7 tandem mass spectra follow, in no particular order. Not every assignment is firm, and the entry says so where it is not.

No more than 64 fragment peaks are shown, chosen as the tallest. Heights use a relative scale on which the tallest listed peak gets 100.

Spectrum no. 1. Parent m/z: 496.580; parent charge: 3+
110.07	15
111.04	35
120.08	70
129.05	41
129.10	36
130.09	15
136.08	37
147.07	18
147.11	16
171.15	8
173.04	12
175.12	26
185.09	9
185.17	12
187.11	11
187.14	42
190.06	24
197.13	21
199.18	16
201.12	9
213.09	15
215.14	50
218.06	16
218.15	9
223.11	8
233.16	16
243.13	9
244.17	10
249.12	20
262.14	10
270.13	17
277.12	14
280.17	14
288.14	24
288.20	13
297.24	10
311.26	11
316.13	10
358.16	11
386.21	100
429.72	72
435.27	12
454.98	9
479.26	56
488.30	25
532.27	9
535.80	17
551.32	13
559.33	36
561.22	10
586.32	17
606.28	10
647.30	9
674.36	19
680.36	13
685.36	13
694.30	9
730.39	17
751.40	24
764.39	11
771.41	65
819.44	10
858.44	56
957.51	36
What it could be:
1. [+42.0106]-NC[+57.0215]TIVSPDAGGAKR: secure
Molecular formula: C60H102N20O22S; Bond coverage: 9 of 13; Observed mass: 1486.718 Da
Explained peaks:
110.07	15	unknown
111.04	35	unknown
120.08	70	unknown
129.05	41	unknown
129.10	36	unknown
130.09	15	unknown
136.08	37	unknown
147.07	18	unknown
147.11	16	unknown
171.15	8	unknown
173.04	12	unknown
175.12	26	y1
185.09	9	unknown
185.17	12	unknown
187.11	11	unknown
187.14	42	unknown
190.06	24	unknown
197.13	21	unknown
199.18	16	unknown
201.12	9	unknown
213.09	15	unknown
215.14	50	unknown
218.06	16	unknown
218.15	9	unknown
223.11	8	unknown
233.16	16	unknown
243.13	9	unknown
244.17	10	unknown
249.12	20	unknown
262.14	10	unknown
270.13	17	unknown
277.12	14	unknown
280.17	14	y6 2+
288.14	24	unknown
288.20	13	unknown
297.24	10	unknown
311.26	11	unknown
316.13	10	unknown
358.16	11	unknown
386.21	100	y8 2+
429.72	72	y9 2+
435.27	12	unknown
454.98	9	unknown
479.26	56	y10 2+
488.30	25	y5
532.27	9	unknown
535.80	17	y11 2+
551.32	13	unknown
559.33	36	y6
561.22	10	unknown
586.32	17	y12 2+
606.28	10	unknown
647.30	9	unknown
674.36	19	y7
680.36	13	unknown
685.36	13	unknown
694.30	9	unknown
730.39	17	unknown
751.40	24	unknown
764.39	11	unknown
771.41	65	y8
819.44	10	unknown
858.44	56	y9
957.51	36	y10

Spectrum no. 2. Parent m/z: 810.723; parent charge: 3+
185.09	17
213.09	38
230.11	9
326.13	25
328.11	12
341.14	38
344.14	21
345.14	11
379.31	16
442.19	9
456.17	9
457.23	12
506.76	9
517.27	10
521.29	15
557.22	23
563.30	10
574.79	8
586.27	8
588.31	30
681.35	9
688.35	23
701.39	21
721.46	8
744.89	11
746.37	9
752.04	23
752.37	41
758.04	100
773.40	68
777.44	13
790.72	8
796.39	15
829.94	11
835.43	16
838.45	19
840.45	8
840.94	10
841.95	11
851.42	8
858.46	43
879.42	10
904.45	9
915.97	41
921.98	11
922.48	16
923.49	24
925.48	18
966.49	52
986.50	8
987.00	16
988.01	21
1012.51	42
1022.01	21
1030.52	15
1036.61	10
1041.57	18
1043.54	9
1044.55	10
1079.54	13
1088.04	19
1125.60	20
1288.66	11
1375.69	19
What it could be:
1. [+43.0058]-DPDQTDGLGLSYLSSHIANVER: secure
Molecular formula: C102H160N30O39; Bond coverage: 18 of 21; Observed mass: 2429.147 Da
Explained peaks:
185.09	17	int(PD-CO)
213.09	38	int(PD)
230.11	9	int(QT)
326.13	25	unknown
328.11	12	unknown
341.14	38	int(PDQ)
344.14	21	unknown
345.14	11	unknown
379.31	16	unknown
442.19	9	int(PDQT)
456.17	9	unknown
457.23	12	unknown
506.76	9	y9 2+
517.27	10	y4
521.29	15	unknown
557.22	23	int(PDQTD)
563.30	10	y10 2+
574.79	8	unknown
586.27	8	unknown
588.31	30	y5
681.35	9	unknown
688.35	23	y12 2+
701.39	21	y6
721.46	8	unknown
744.89	11	y13 2+
746.37	9	unknown
752.04	23	unknown
752.37	41	unknown
758.04	100	y21 3+
773.40	68	y14 2+
777.44	13	unknown
790.72	8	unknown
796.39	15	unknown
829.94	11	y15 2+
835.43	16	unknown
838.45	19	y7
840.45	8	unknown
840.94	10	unknown
841.95	11	unknown
851.42	8	unknown
858.46	43	y16 2+
879.42	10	unknown
904.45	9	unknown
915.97	41	y17 2+
921.98	11	unknown
922.48	16	unknown
923.49	24	unknown
925.48	18	y8
966.49	52	y18 2+
986.50	8	unknown
987.00	16	unknown
988.01	21	unknown
1012.51	42	y9
1022.01	21	y19-NH3 2+
1030.52	15	y19 2+
1036.61	10	unknown
1041.57	18	unknown
1043.54	9	unknown
1044.55	10	unknown
1079.54	13	unknown
1088.04	19	y20 2+
1125.60	20	y10
1288.66	11	y11
1375.69	19	y12

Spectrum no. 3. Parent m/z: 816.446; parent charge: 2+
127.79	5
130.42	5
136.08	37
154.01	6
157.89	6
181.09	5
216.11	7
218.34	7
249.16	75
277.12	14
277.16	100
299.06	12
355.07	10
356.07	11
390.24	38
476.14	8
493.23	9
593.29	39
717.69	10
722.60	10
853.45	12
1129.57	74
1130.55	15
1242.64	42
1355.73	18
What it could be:
1. LYLIFEFLSMDLK: probable
Molecular formula: C80H122N14O20S; Bond coverage: 5 of 12; Observed mass: 1630.877 Da
Explained peaks:
127.79	5	unknown
130.42	5	unknown
136.08	37	Y immonium
154.01	6	unknown
157.89	6	unknown
181.09	5	unknown
216.11	7	unknown
218.34	7	unknown
249.16	75	a2
277.12	14	unknown
277.16	100	b2
299.06	12	unknown
355.07	10	unknown
356.07	11	unknown
390.24	38	b3
476.14	8	unknown
493.23	9	unknown
593.29	39	y5
717.69	10	unknown
722.60	10	unknown
853.45	12	y7
1129.57	74	y9
1130.55	15	unknown
1242.64	42	y10
1355.73	18	y11

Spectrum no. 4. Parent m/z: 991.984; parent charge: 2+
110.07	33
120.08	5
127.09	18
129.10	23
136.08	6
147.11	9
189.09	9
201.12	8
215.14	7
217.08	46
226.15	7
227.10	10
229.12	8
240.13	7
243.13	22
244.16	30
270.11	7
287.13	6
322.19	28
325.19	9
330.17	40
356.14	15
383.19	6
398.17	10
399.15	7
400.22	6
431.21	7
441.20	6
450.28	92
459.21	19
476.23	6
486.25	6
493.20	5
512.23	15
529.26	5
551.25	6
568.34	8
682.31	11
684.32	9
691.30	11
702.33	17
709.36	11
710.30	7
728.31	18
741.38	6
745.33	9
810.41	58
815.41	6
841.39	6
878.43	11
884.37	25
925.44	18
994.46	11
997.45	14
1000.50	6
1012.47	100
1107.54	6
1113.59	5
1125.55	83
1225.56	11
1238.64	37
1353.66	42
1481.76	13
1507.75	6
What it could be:
1. TDLEK[+43.0058]DIISDTSGDFRK: uncertain
2. [+43.0058]-TDLEKDIISDTSGDFRK: outside chance
Observed mass: 1981.953 Da
Explained peaks for the first candidate:
110.07	33	unknown
120.08	5	F immonium
127.09	18	unknown
129.10	23	y1-H2O
136.08	6	unknown
147.11	9	y1
189.09	9	a2
201.12	8	int(IS)
215.14	7	int(LE-CO)
217.08	46	b2
226.15	7	unknown
227.10	10	unknown
229.12	8	int(DL)
240.13	7	unknown
243.13	22	int(LE)
244.16	30	unknown
270.11	7	unknown
287.13	6	int(K[+43.0058]D)
322.19	28	unknown
325.19	9	unknown
330.17	40	b3
356.14	15	unknown
383.19	6	unknown
398.17	10	unknown
399.15	7	unknown
400.22	6	int(K[+43.0058]DI)
431.21	7	a4
441.20	6	b4-H2O
450.28	92	y3
459.21	19	b4
476.23	6	unknown
486.25	6	b8 2+
493.20	5	unknown
512.23	15	unknown
529.26	5	int(DLEK[+43.0058])
551.25	6	unknown
568.34	8	unknown
682.31	11	unknown
684.32	9	unknown
691.30	11	unknown
702.33	17	unknown
709.36	11	y6
710.30	7	unknown
728.31	18	b6-NH3
741.38	6	unknown
745.33	9	b6
810.41	58	y7
815.41	6	unknown
841.39	6	b7-NH3
878.43	11	unknown
884.37	25	unknown
925.44	18	y8
994.46	11	y9-H2O
997.45	14	unknown
1000.50	6	unknown
1012.47	100	y9
1107.54	6	y10-H2O
1113.59	5	unknown
1125.55	83	y10
1225.56	11	unknown
1238.64	37	y11
1353.66	42	y12
1481.76	13	unknown
1507.75	6	unknown

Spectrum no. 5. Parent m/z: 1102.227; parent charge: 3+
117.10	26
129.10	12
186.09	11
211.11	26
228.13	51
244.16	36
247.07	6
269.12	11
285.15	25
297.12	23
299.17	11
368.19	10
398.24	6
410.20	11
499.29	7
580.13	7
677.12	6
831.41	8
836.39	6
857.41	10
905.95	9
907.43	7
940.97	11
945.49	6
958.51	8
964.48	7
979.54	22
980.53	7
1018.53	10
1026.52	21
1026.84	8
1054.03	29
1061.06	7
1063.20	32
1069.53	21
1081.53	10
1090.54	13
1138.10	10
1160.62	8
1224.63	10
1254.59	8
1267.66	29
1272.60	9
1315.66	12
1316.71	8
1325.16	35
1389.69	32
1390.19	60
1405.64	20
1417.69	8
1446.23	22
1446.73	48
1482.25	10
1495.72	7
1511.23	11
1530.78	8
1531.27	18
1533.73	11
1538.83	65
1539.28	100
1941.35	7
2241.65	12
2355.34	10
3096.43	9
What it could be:
1. VQGGALEDSQLVAGVAFKKTFSYAGFEMQPK isolated at M+1: probable
Molecular formula: C150H231N37O45S; Bond coverage: 15 of 30; Observed mass: 3303.659 Da (M+1 peak)
Explained peaks:
117.10	26	unknown
129.10	12	y1-H2O
186.09	11	int(GGA)
211.11	26	b2-NH3
228.13	51	b2
244.16	36	y2
247.07	6	unknown
269.12	11	unknown
285.15	25	b3
297.12	23	unknown
299.17	11	int(GGAL)
368.19	10	unknown
398.24	6	unknown
410.20	11	unknown
499.29	7	unknown
580.13	7	unknown
677.12	6	unknown
831.41	8	y14 2+
836.39	6	y7
857.41	10	b9
905.95	9	unknown
907.43	7	y8
940.97	11	unknown
945.49	6	unknown
958.51	8	unknown
964.48	7	unknown
979.54	22	unknown
980.53	7	unknown
1018.53	10	y18 2+
1026.52	21	unknown
1026.84	8	unknown
1054.03	29	y19 2+
1061.06	7	unknown
1063.20	32	unknown
1069.53	21	unknown
1081.53	10	b11-NH3
1090.54	13	unknown
1138.10	10	unknown
1160.62	8	unknown
1224.63	10	unknown
1254.59	8	unknown
1267.66	29	y23 2+
1272.60	9	unknown
1315.66	12	unknown
1316.71	8	unknown
1325.16	35	y24 2+
1389.69	32	y25 2+
1390.19	60	y25 2+ M+1
1405.64	20	y12
1417.69	8	unknown
1446.23	22	y26 2+
1446.73	48	y26 2+ M+1
1482.25	10	unknown
1495.72	7	unknown
1511.23	11	unknown
1530.78	8	unknown
1531.27	18	unknown
1533.73	11	y13
1538.83	65	unknown
1539.28	100	unknown
1941.35	7	unknown
2241.65	12	unknown
2355.34	10	unknown
3096.43	9	unknown

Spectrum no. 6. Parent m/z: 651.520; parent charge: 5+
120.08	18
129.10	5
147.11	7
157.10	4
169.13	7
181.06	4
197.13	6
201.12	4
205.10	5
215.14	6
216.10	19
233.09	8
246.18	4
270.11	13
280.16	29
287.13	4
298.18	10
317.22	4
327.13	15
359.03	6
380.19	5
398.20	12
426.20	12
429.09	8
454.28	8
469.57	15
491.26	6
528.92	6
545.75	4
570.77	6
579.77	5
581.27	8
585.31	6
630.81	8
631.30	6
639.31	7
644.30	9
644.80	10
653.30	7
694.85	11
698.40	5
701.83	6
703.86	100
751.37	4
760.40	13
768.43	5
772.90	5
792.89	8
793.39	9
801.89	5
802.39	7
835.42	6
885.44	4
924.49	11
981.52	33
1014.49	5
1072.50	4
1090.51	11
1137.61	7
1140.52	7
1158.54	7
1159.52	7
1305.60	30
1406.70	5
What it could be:
1. SQAEDVRVEGSFPVTMLPGDGVGPELMHAVK isolated at M+1: probable
Molecular formula: C141H226N38O46S2; Bond coverage: 20 of 30; Observed mass: 3252.564 Da (M+1 peak)
Explained peaks:
120.08	18	F immonium
129.10	5	y1-H2O
147.11	7	y1
157.10	4	int(GV)
169.13	7	int(PV-CO)
181.06	4	unknown
197.13	6	int(PV)
201.12	4	int(VT)
205.10	5	int(TM-CO)
215.14	6	unknown
216.10	19	b2
233.09	8	int(TM)
246.18	4	y2
270.11	13	b3-NH3
280.16	29	int(PVT-H2O)
287.13	4	b3
298.18	10	int(PVT)
317.22	4	y3
327.13	15	int(PGDG)
359.03	6	unknown
380.19	5	unknown
398.20	12	unknown
426.20	12	int(PGDGV)
429.09	8	unknown
454.28	8	y4
469.57	15	y14 3+
491.26	6	y9 2+
528.92	6	unknown
545.75	4	unknown
570.77	6	b11-H2O 2+
579.77	5	b11 2+
581.27	8	unknown
585.31	6	y5
630.81	8	unknown
631.30	6	unknown
639.31	7	unknown
644.30	9	b12-H2O 2+
644.80	10	b12-NH3 2+
653.30	7	b12 2+
694.85	11	y14-H2O 2+
698.40	5	y6
701.83	6	b13 2+
703.86	100	y14 2+
751.37	4	b14 2+
760.40	13	y15 2+
768.43	5	unknown
772.90	5	unknown
792.89	8	b15-H2O 2+
793.39	9	b15-NH3 2+
801.89	5	b15 2+
802.39	7	b15 2+ M+1
835.42	6	unknown
885.44	4	b8
924.49	11	y8
981.52	33	y9
1014.49	5	b9
1072.50	4	unknown
1090.51	11	unknown
1137.61	7	y11
1140.52	7	b11-H2O
1158.54	7	b11
1159.52	7	unknown
1305.60	30	b12
1406.70	5	y14

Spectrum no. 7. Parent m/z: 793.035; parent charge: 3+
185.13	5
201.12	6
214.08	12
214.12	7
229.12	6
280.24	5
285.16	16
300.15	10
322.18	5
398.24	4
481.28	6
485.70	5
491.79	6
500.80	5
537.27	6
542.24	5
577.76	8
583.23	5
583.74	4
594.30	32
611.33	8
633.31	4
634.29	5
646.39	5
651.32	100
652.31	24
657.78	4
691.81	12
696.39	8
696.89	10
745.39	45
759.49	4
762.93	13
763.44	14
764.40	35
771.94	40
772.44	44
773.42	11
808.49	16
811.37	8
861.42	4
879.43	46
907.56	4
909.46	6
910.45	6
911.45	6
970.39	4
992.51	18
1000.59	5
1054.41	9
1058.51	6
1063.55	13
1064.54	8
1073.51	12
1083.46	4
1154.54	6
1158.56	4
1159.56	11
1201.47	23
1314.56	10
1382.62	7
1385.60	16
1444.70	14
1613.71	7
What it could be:
1. [+43.0058]-STPDGTEHGEFLALDLGGTNFR: secure
Molecular formula: C102H153N29O37; Bond coverage: 11 of 21; Observed mass: 2376.083 Da
Explained peaks:
185.13	5	int(LA)
201.12	6	int(LD-CO)
214.08	12	b2-H2O
214.12	7	unknown
229.12	6	int(LD)
280.24	5	unknown
285.16	16	unknown
300.15	10	int(ALD)
322.18	5	y2
398.24	4	unknown
481.28	6	unknown
485.70	5	unknown
491.79	6	unknown
500.80	5	unknown
537.27	6	y4
542.24	5	unknown
577.76	8	unknown
583.23	5	unknown
583.74	4	unknown
594.30	32	y5
611.33	8	unknown
633.31	4	y6-H2O
634.29	5	y6-NH3
646.39	5	unknown
651.32	100	y6
652.31	24	unknown
657.78	4	b12 2+
691.81	12	unknown
696.39	8	unknown
696.89	10	unknown
745.39	45	unknown
759.49	4	unknown
762.93	13	unknown
763.44	14	unknown
764.40	35	y7
771.94	40	unknown
772.44	44	unknown
773.42	11	unknown
808.49	16	unknown
811.37	8	unknown
861.42	4	y8-H2O
879.43	46	y8
907.56	4	unknown
909.46	6	unknown
910.45	6	unknown
911.45	6	unknown
970.39	4	unknown
992.51	18	y9
1000.59	5	unknown
1054.41	9	b10
1058.51	6	unknown
1063.55	13	y10
1064.54	8	unknown
1073.51	12	y20 2+
1083.46	4	unknown
1154.54	6	unknown
1158.56	4	unknown
1159.56	11	unknown
1201.47	23	b11
1314.56	10	b12
1382.62	7	unknown
1385.60	16	b13
1444.70	14	unknown
1613.71	7	b15

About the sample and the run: The analysed material came from Homo sapiens. Protein digestion was performed with trypsin. Fragmentation: HCD.